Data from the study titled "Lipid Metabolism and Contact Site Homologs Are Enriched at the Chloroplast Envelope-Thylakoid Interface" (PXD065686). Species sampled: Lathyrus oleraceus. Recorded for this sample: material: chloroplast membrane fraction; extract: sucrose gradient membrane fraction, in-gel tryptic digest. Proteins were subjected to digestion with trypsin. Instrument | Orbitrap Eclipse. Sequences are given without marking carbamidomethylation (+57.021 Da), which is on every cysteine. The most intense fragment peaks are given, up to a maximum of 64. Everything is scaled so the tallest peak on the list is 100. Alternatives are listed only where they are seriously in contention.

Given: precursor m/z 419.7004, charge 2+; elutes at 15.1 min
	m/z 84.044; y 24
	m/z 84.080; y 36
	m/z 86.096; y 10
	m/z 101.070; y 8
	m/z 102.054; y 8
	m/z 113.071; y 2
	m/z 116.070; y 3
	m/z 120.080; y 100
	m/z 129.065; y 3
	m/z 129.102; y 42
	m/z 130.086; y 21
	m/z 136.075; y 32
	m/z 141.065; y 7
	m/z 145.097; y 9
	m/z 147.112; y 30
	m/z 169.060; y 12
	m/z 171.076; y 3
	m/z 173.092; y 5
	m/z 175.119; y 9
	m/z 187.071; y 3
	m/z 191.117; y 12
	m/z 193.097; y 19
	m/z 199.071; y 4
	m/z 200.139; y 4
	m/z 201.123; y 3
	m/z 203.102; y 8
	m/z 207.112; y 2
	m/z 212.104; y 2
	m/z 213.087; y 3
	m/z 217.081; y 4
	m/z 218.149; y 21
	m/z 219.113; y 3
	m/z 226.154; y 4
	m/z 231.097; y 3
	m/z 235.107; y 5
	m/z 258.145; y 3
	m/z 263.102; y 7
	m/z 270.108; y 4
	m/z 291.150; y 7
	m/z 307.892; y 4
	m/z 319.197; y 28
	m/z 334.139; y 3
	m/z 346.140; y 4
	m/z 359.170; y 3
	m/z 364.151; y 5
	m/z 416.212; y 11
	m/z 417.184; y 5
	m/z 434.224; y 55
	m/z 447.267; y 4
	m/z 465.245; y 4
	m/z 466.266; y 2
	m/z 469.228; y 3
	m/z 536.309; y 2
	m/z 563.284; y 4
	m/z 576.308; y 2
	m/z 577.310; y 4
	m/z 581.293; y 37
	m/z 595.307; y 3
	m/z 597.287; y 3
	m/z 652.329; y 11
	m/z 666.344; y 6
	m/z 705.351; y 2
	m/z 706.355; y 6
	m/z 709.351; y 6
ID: EGAFDTAK (confident)
Elemental formula: C36H55N9O14
Monoisotopic mass: 837.3868 Da
Precursor mass error: -0.7 ppm
Matched intensity: 76%
Bonds covered: 7 of 7
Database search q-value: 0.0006
Source protein: Protein SUPPRESSOR OF QUENCHING 1 (KIW84_030628, A0A9D4XT53)
Position in protein: 1108-1115
Species: Pisum sativum
Residues the ladder does not order: none
Fragment matches:
147.112,y1+
218.149,y2+
319.197,y3+
434.224,y4+
581.293,y5+
291.150,y5++
652.329,y6+
709.351,y7+
187.071,b2+
129.102,y1-H2O+
130.086,y1-NH3+
200.139,y2-H2O+
201.123,y2-NH3+
416.212,y4-H2O+
563.284,y5-H2O+
169.060,b2-H2O+
102.054,a1+
101.070,internal GA-CO
129.065,internal GA
145.097,internal TA-CO
173.092,internal TA
191.117,internal AF-CO
199.071,internal DT-H2O
217.081,internal DT
219.113,internal AF
235.107,internal FD-CO
263.102,internal FD
334.139,internal AFD
346.140,internal FDT-H2O
364.151,internal FDT
84.044,imm(E-H2O)
84.080,imm(K-NH3)
120.080,imm(F)